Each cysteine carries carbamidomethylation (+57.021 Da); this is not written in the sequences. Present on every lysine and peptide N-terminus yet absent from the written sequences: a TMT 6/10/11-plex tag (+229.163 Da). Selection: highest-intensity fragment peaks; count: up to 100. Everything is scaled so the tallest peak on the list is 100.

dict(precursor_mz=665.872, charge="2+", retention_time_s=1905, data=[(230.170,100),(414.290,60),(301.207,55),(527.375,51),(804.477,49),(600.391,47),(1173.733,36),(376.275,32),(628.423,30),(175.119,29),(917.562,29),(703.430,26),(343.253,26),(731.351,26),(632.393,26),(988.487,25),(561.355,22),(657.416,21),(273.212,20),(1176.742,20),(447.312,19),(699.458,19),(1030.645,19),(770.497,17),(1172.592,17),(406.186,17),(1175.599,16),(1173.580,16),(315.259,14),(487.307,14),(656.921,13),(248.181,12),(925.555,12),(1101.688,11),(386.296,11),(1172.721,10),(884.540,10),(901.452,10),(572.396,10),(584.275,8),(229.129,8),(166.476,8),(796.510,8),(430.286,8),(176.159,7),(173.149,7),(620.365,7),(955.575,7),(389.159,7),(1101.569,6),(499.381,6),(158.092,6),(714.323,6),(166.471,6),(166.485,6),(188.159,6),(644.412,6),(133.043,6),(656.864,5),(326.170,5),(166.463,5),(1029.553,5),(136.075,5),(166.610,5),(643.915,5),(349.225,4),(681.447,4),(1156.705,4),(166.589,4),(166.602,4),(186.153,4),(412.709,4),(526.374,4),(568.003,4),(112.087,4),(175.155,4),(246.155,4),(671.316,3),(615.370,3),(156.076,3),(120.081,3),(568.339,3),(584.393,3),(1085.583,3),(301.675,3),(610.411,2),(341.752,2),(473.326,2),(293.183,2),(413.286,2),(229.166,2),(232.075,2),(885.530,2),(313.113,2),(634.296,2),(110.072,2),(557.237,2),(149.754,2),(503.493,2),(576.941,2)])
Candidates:
- LSGIPVECAR (99%)
Modifications: only the fixed ones
Chemical formula: C54[13C]4H100N15[15N]O17S
Theoretical neutral mass: 1329.7278 Da
Bond coverage: 9 of 9
Measured neutral mass: 1329.729 Da
Stretches of unproven order: none
Ions assigned:
mz,ion
175.119,y1
246.155,y2
406.186,y3
634.296,y5
731.351,y6
901.452,y8
988.487,y9
343.253,b1
430.286,b2
487.307,b3
600.391,b4
796.510,b6
925.555,b7
1085.583,b8
158.092,y1-NH3
229.129,y2-NH3
389.159,y3-NH3
714.323,y6-NH3
315.259,a1
572.396,a4
656.864,precursor-H2O++
326.170,int. PVE
557.237,int. PVECA
112.087,immonium R-NH3
133.043,immonium C(cam)
230.170,intact tag
Likely also present: ALLTAANAK/2 at m/z 665.93, with y1 376.275, b2 414.290, y2 447.312, b3 527.375, y3 561.355, b4 628.423, y4 632.393, b5 699.458, y5 703.430, b6 770.497, y6 804.477, b7 884.540, y7 917.562, b8 955.575, y8 1030.645

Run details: The sample material stems from Oceanidesulfovibrio marinus. Sample conditions: run type: fraction series; strain: CS1; material: cells. For digestion, trypsin was used. The fragmentation method was HCD, and the measurements were made on Q Exactive Plus.